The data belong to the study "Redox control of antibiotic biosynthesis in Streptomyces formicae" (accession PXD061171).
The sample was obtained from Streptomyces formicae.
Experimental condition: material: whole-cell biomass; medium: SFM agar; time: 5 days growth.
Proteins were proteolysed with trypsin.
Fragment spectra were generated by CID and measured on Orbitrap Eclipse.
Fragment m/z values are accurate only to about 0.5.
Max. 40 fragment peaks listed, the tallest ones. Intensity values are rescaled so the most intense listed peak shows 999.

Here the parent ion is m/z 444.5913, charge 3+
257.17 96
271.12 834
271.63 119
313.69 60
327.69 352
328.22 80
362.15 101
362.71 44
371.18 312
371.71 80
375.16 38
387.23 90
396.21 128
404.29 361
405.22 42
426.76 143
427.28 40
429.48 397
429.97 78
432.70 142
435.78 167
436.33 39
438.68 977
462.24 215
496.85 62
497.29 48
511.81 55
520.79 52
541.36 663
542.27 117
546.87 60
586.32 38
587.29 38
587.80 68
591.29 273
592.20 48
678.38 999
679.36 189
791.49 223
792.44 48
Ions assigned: 375.16 (y3); 462.24 (y4); 591.29 (y5); 678.38 (y6); 791.49 (y7); 396.21 (y7^2); 404.29 (b1); 541.36 (b2); 271.12 (b2^2); 327.69 (b3^2); 371.18 (b4^2); 435.78 (b5^2); 257.17 (y2-17); 387.23 (y7-18^2); 362.15 (b4-18^2); 426.76 (b5-18^2); 520.79 (b7-18^2); 438.68 (p-18^3); 405.22 (b1 M+1); 542.27 (b2 M+1); 592.20 (y5 M+1); 679.36 (y6 M+1); 792.44 (y7 M+1)
Rank 1: [TMTpro]-VHLSESTVR [secure]
Formula: C51[13C]7H99N15[15N]2O18 | Monoisotopic mass: 1330.7530 Da | Mass error: -0.7 ppm | Protein: Putative two-component system response regulator (KY5_2370, A0A291Q762) | Residues: 167-175 | Precursor neutral mass: 1330.752 Da